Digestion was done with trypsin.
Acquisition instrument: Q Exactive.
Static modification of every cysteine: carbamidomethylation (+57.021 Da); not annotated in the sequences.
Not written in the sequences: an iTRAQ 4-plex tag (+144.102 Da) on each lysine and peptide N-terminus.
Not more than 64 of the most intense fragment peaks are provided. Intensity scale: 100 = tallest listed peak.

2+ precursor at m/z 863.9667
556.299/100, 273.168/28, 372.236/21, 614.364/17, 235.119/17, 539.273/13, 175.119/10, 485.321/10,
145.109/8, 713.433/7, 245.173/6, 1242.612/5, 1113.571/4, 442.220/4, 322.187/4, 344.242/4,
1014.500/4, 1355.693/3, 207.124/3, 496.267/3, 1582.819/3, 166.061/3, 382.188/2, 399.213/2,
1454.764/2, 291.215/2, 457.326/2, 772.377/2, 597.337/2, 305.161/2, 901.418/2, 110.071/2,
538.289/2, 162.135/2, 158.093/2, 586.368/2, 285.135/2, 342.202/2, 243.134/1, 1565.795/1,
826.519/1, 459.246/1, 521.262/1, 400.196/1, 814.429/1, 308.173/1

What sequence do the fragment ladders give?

At charge 2+, a precursor m/z of 863.9667 gives a neutral mass of 1725.919 Da.

y ladder (C-terminus first), start = water + proton (19.018):
y1 175.119: +156.101 = R
y2 322.187: +147.068 = F
y3 459.246: +137.059 = H
y4 556.299: +97.053 = P
y6 772.377: +216.078 = a gap, perhaps D + T, or E + S
y7 901.418: +129.041 = E
y8 1014.500: +113.082 = L/I
y9 1113.571: +99.071 = V
y10 1242.612: +129.041 = E
y11 1355.693: +113.081 = L/I
y12 1454.764: +99.071 = V
MH+ exceeds the last y ion by 272.16, corresponding to Q with the terminal +144.10

With a proton (1.007) as the starting point, the b ladder from the N-terminus reads:
b1 273.168: +272.161 = Q with the terminal +144.10
b2 372.236: +99.068 = V
b3 485.321: +113.085 = L/I
b4 614.364: +129.043 = E
b5 713.433: +99.069 = V
b6 826.519: +113.086 = L/I

These singly charged ions give only part of the sequence: QVLEVLE<gap 216.078>PHFR. Each L may be isoleucine.

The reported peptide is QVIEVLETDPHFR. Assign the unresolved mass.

216.078 Da is TD, whose residues add up to 216.075.
The whole peptide comes to 1725.917 Da, against 1725.919 measured.

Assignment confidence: 99%
Peak assignments:
556.30	y4
273.17	b1
372.24	b2
614.36	b4
235.12	int(PH)
539.27	y4-NH3
175.12	y1
485.32	b3
145.11	intact tag
713.43	b5
245.17	a1
1242.61	y10
1113.57	y9
442.22	y3-NH3
322.19	y2
344.24	a2
1014.50	y8
1355.69	y11
207.12	int(PH-CO)
382.19	int(PHF)
1454.76	y12
457.33	a3
772.38	y6
597.34	b4-NH3
305.16	y2-NH3
901.42	y7
110.07	imm H
538.29	y4-H2O
158.09	y1-NH3
586.37	a4
285.14	int(HF)
342.20	int(VIE)
243.13	int(IE)
826.52	b6
459.25	y3